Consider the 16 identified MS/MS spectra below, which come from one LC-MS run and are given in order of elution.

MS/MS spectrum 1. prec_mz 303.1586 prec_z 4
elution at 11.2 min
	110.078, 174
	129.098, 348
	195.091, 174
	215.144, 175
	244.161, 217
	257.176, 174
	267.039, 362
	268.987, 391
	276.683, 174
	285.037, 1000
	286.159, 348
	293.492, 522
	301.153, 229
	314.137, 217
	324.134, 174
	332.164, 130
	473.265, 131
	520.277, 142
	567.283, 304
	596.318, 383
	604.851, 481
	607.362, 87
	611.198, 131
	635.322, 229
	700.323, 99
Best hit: GHHPTLGEHPK (prob. 90%)
PTMs: none
Matched intensity: 21%
Species: Mus musculus
Fragment assignments:
m/z 293.49: y8+++
m/z 567.28: y5
m/z 244.16: y2
m/z 314.14: b3-H2O
m/z 195.09: b2

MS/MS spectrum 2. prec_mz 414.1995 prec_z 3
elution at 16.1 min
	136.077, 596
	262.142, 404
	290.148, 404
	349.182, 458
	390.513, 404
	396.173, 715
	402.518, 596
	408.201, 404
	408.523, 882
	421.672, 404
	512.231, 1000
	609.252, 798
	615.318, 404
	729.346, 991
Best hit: ERISENYSDK (prob. 90%)
PTMs: none
Matched intensity: 70%
Species: Mus musculus
Fragment assignments:
m/z 512.23: y4
m/z 729.35: b6
m/z 408.52: precursor-NH3+++
m/z 609.25: y5-NH3
m/z 136.08: Y immonium
m/z 262.14: y2
m/z 408.20: precursor-H2O+++
m/z 421.67: y7++
m/z 615.32: b5

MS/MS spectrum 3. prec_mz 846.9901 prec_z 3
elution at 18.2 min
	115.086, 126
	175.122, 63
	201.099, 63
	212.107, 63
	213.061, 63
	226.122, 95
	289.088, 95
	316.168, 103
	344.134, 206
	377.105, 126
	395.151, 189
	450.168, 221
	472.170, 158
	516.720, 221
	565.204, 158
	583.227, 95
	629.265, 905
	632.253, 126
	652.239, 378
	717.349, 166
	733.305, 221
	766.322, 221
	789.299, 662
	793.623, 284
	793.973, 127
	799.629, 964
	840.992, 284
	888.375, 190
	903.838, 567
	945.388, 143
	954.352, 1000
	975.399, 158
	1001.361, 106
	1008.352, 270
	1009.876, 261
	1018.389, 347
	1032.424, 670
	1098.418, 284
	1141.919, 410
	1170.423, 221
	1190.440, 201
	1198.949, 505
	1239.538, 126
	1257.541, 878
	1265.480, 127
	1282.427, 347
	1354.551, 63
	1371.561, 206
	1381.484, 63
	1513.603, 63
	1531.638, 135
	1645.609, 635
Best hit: AAGGSC(+57.02)QTC(+57.02)DC(+57.02)NPQGSVHSDC(+57.02)DR (prob. 99%)
PTMs: carbamidomethylation on C6, carbamidomethylation on C9, carbamidomethylation on C11 and carbamidomethylation on C21
Matched intensity: 79%
Species: Mus musculus
Fragment assignments:
m/z 954.35: y16++
m/z 799.63: y21+++
m/z 629.27: y11++
m/z 1257.54: y11
m/z 1032.42: y9
m/z 789.30: y6
m/z 903.84: y15++
m/z 1198.95: y21++
m/z 1141.92: y19++
m/z 652.24: y5
m/z 1018.39: y17++
m/z 1282.43: b12
m/z 840.99: precursor-H2O+++
m/z 1098.42: y18++
m/z 1008.35: b10
m/z 1009.88: y17-NH3++
m/z 516.72: y9++
m/z 450.17: y3
m/z 733.31: b8
m/z 1170.42: y20++
m/z 1371.56: y12
m/z 1190.44: y21-NH3++
m/z 888.38: y7
m/z 395.15: y6++
m/z 565.20: y4
m/z 975.40: y8
m/z 115.09: a2
m/z 632.25: b7
m/z 1239.54: y11-H2O
m/z 226.12: PQ internal
m/z 175.12: y1
m/z 1354.55: y12-NH3
m/z 1513.60: y13-H2O

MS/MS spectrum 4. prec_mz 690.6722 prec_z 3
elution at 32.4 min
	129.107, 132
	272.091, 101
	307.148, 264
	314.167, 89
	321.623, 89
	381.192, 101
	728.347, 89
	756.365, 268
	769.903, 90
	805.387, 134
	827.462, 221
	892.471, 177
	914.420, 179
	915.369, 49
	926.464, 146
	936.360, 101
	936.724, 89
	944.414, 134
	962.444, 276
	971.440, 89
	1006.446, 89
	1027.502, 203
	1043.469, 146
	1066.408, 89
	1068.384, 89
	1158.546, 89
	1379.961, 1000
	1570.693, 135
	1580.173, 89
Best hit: KC(+57.02)GGPGC(+57.02)GGLVTVAHSAWQK (prob. 90%)
PTMs: carbamidomethylation on C2 and carbamidomethylation on C7
Matched intensity: 25%
Species: Mus musculus
Fragment assignments:
m/z 962.44: b19++
m/z 756.37: y6
m/z 926.46: y8
m/z 1043.47: b11
m/z 805.39: b17++
m/z 944.41: b10
m/z 971.44: y19++

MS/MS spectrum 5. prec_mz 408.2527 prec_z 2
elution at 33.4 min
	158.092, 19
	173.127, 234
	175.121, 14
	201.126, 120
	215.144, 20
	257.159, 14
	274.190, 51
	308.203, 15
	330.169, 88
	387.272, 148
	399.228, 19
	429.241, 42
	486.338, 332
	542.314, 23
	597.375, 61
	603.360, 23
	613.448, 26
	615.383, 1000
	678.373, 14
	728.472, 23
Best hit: SLEVIVR (prob. 99%)
PTMs: none
Matched intensity: 96%
Fragment assignments:
m/z 615.38: y5
m/z 486.34: y4
m/z 173.13: a2
m/z 387.27: y3
m/z 201.13: b2
m/z 330.17: b3
m/z 597.38: y5-H2O
m/z 274.19: y2
m/z 429.24: b4
m/z 728.47: y6
m/z 542.31: b5
m/z 158.09: y1-NH3
m/z 308.20: y5++
m/z 257.16: y2-NH3
m/z 175.12: y1

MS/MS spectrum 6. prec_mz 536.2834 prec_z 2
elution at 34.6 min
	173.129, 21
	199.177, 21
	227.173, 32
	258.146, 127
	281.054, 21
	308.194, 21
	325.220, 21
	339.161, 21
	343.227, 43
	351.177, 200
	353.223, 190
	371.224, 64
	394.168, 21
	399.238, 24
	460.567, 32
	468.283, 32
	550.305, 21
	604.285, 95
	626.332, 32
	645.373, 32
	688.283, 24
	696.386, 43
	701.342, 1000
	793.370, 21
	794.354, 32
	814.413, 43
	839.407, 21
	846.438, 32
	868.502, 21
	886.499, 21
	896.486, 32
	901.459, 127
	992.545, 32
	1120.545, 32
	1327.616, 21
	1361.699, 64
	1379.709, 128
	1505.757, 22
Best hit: GLSLPPAC(+57.02)TR (prob. 90%)
PTMs: carbamidomethylation on C8
Matched intensity: 67%
Species: Mus musculus
Fragment assignments:
m/z 701.34: y6
m/z 351.18: y6++
m/z 353.22: b4-H2O
m/z 258.15: b3
m/z 901.46: y8
m/z 604.29: y5
m/z 371.22: b4
m/z 814.41: y7
m/z 468.28: b5

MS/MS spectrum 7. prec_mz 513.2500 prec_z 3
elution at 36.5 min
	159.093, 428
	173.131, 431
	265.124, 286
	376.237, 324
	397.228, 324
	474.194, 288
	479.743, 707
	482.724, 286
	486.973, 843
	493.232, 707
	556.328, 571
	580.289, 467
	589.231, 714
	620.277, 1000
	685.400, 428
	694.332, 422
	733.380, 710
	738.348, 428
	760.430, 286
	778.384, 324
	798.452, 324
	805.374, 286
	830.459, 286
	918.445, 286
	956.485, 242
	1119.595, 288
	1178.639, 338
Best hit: SIEYSPQLEDASAK (prob. 90%)
PTMs: none
Matched intensity: 34%
Species: Mus musculus
Fragment assignments:
m/z 620.28: y6
m/z 733.38: y7
m/z 479.74: y9++
m/z 493.23: b4
m/z 173.13: a2
m/z 805.37: b7
m/z 918.45: b8

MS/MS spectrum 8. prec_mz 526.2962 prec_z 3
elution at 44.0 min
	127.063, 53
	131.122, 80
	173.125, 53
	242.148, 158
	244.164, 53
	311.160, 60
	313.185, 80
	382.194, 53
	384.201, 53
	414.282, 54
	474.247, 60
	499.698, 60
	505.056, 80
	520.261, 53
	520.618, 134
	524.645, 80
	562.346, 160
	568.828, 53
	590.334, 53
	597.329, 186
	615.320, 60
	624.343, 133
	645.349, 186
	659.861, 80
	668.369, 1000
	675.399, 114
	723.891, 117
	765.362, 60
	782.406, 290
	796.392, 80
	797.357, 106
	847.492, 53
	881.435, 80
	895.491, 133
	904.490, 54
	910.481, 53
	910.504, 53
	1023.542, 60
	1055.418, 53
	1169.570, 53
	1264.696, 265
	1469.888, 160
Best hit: LQAAGIQLHNVWAR (prob. 99%)
PTMs: none
Matched intensity: 59%
Fragment assignments:
m/z 668.37: y12++
m/z 782.41: y6
m/z 1264.70: y11
m/z 597.33: y10++
m/z 645.35: y5
m/z 242.15: b2
m/z 520.62: precursor-NH3+++
m/z 624.34: y11-NH3++
m/z 895.49: y7
m/z 723.89: y13-NH3++
m/z 313.19: b3
m/z 659.86: y12-NH3++
m/z 1023.54: y8
m/z 568.83: y9++

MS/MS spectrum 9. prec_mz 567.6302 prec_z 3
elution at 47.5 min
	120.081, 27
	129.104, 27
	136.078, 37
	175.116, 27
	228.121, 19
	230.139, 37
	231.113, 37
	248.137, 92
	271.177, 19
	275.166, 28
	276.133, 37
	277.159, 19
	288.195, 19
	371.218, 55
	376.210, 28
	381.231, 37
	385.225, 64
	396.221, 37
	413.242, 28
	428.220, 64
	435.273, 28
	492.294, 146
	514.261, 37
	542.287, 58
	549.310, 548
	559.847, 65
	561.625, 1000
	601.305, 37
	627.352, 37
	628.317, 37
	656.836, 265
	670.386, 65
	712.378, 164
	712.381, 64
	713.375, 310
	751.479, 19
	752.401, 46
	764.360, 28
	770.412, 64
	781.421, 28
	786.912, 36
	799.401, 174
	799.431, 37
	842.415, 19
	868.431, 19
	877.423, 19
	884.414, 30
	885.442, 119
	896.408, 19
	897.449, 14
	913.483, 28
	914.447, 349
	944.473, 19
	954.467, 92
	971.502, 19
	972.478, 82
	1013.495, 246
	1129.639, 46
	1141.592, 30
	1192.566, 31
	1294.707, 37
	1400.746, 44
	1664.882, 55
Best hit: QFLGNKVDSYGGFLR (prob. 99%)
PTMs: none
Matched intensity: 74%
Species: Mus musculus
Fragment assignments:
m/z 561.63: precursor-H2O+++
m/z 549.31: y5
m/z 914.45: y8
m/z 713.38: y13++
m/z 656.84: y12++
m/z 1013.50: y9
m/z 799.40: y7
m/z 712.38: y6
m/z 492.29: y4
m/z 885.44: b8-NH3
m/z 248.14: a2
m/z 972.48: b9-NH3
m/z 385.23: b7-H2O++
m/z 770.41: b7-NH3
m/z 136.08: Y immonium
m/z 628.32: y11++
m/z 276.13: b2
m/z 786.91: y14++
m/z 1192.57: b11-NH3
m/z 1141.59: y10
m/z 275.17: y5++
m/z 435.27: y3
m/z 120.08: F immonium
m/z 175.12: y1
m/z 271.18: y2-NH3
m/z 971.50: b9-H2O

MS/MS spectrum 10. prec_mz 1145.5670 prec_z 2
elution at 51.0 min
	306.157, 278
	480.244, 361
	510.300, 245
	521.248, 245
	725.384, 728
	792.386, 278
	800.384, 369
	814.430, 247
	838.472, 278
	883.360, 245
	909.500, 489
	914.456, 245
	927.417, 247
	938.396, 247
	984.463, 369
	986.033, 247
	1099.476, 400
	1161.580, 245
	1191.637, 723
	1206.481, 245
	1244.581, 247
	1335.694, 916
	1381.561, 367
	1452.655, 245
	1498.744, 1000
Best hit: LC(+57.02)QFSGVYGSPGQAIGGTVTYK (prob. 90%)
PTMs: carbamidomethylation on C2
Matched intensity: 58%
Species: Mus musculus
Fragment assignments:
m/z 1498.74: y15
m/z 1335.69: y14
m/z 725.38: y7
m/z 1191.64: y12
m/z 909.50: y9
m/z 1099.48: b10
m/z 792.39: b7
m/z 838.47: y8
m/z 938.40: b8-NH3
m/z 510.30: y4
m/z 1452.66: b14

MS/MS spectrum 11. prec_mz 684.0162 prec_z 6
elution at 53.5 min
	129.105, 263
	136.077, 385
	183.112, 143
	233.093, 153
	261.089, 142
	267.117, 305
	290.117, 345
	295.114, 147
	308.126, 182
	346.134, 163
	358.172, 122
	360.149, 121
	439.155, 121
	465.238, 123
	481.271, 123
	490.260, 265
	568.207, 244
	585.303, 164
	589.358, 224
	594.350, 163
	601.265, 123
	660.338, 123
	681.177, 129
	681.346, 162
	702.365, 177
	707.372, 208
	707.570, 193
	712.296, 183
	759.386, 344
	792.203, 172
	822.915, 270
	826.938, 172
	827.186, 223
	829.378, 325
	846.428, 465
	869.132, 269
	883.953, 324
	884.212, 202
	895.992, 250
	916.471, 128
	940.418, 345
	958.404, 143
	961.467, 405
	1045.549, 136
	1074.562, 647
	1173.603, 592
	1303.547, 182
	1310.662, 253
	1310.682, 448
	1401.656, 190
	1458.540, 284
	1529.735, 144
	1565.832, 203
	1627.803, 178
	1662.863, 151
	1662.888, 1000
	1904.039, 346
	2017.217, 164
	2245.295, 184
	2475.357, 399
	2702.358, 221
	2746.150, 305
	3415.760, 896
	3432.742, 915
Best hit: GSYMEVEDNRSQVETEDLILKPGVVHVIDIDRGEEK (prob. 90%)
PTMs: none
Matched intensity: 51%
Species: Mus musculus
Fragment assignments:
m/z 1662.89: y15
m/z 3432.74: y30
m/z 3415.76: y30-NH3
m/z 1074.56: y9
m/z 1173.60: y10
m/z 846.43: y7
m/z 961.47: y8
m/z 2475.36: y22
m/z 136.08: Y immonium
m/z 1904.04: y17
m/z 290.12: b3-H2O
m/z 267.12: YM-CO internal
m/z 1310.66: y11
m/z 895.99: y16++
m/z 568.21: b5
m/z 1565.83: y14
m/z 2245.30: y20
m/z 308.13: b3
m/z 681.35: precursor-NH3^6 isotope
m/z 295.11: YM internal
m/z 261.09: ME internal
m/z 681.18: precursor-NH3^6
m/z 358.17: y6-H2O++

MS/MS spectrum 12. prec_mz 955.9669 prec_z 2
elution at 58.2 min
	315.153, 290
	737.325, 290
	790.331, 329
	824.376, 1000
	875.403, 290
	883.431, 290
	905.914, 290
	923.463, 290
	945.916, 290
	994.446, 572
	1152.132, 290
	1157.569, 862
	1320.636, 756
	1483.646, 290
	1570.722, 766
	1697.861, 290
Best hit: VLQSYYYAVSDFSVGGR (prob. 90%)
PTMs: none
Matched intensity: 51%
Species: Mus musculus
Fragment assignments:
m/z 824.38: y8
m/z 1157.57: y11
m/z 1570.72: y14
m/z 1320.64: y12
m/z 923.46: y9

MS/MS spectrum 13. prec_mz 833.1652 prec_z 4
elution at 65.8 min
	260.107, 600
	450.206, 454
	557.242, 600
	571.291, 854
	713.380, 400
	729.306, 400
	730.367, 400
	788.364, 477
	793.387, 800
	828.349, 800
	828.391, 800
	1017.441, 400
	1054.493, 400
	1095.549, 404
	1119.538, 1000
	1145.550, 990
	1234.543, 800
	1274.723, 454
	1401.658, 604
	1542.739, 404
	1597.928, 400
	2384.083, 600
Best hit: REEEANVVLTGTVEEILNVDPVQHTYSC(+57.02)K (prob. 90%)
PTMs: carbamidomethylation on C28
Matched intensity: 48%
Species: Mus musculus
Fragment assignments:
m/z 1119.54: y9
m/z 1145.55: y20++
m/z 571.29: b10++
m/z 828.39: b7
m/z 1234.54: y10
m/z 557.24: y4
m/z 1542.74: y13-H2O
m/z 729.31: b6
m/z 730.37: y19+++

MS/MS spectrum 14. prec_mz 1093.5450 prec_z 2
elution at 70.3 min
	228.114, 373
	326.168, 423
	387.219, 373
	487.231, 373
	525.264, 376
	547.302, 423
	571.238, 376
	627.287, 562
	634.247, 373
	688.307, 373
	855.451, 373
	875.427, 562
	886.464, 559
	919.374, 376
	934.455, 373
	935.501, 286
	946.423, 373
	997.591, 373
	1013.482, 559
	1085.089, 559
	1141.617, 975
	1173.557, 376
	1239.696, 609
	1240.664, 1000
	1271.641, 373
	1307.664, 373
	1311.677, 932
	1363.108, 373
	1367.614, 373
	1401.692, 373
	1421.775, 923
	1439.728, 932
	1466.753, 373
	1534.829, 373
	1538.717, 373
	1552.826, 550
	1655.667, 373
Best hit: SSADC(+57.02)LIQAVQGEGFLSLYK (prob. 90%)
PTMs: carbamidomethylation on C5
Matched intensity: 27%
Species: Mus musculus
Fragment assignments:
m/z 1240.66: y11
m/z 1311.68: y12
m/z 1439.73: y13
m/z 1552.83: y14
m/z 1173.56: b11
m/z 634.25: b6
m/z 946.42: b9
m/z 1534.83: y14-H2O

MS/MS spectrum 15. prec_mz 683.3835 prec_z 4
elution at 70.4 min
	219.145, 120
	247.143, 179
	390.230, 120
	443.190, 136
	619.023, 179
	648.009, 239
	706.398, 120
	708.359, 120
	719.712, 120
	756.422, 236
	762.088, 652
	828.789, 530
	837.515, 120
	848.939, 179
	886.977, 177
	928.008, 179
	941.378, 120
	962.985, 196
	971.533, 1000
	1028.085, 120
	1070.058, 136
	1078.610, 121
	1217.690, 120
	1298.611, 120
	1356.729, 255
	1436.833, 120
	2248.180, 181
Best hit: FVTVQTISGTGALRVGASFLQRFFK (prob. 90%)
PTMs: none
Matched intensity: 50%
Species: Mus musculus
Fragment assignments:
m/z 971.53: y18++
m/z 762.09: y21+++
m/z 828.79: y23+++
m/z 247.14: b2
m/z 619.02: y17+++
m/z 928.01: y17++
m/z 1078.61: y20++
m/z 1028.09: y19++

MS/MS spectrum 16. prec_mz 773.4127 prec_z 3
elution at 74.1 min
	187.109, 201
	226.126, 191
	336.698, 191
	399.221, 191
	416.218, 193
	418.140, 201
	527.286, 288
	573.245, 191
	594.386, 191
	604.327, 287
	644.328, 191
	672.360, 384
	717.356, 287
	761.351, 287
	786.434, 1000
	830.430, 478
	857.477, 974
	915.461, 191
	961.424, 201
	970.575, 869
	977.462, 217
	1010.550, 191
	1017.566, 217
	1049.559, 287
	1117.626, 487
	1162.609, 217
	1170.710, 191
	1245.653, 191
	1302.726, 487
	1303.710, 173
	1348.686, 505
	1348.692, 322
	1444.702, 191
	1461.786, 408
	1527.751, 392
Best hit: SVIGGMMAGVIGQFLANPTDLVK (prob. 90%)
PTMs: none
Matched intensity: 45%
Species: Mus musculus
Fragment assignments:
m/z 786.43: y7
m/z 857.48: y8
m/z 970.58: y9
m/z 1348.69: b14
m/z 1117.63: y10
m/z 1302.73: y12
m/z 1461.79: b15
m/z 187.11: b2
m/z 336.70: y6++

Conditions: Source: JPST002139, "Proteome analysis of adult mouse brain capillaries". Material from Mus musculus was analysed. The study sets up a method to isolate brain capillaries from a single mouse brain for proteomic analysis of the blood-brain barrier. This deposit holds the adult mouse data: brain capillary fractions and whole brain lysates, later compared with neonatal capillary fractions. Experimental condition: time: adult. Protease used: trypsin. Acquisition instrument: TripleTOF 5600.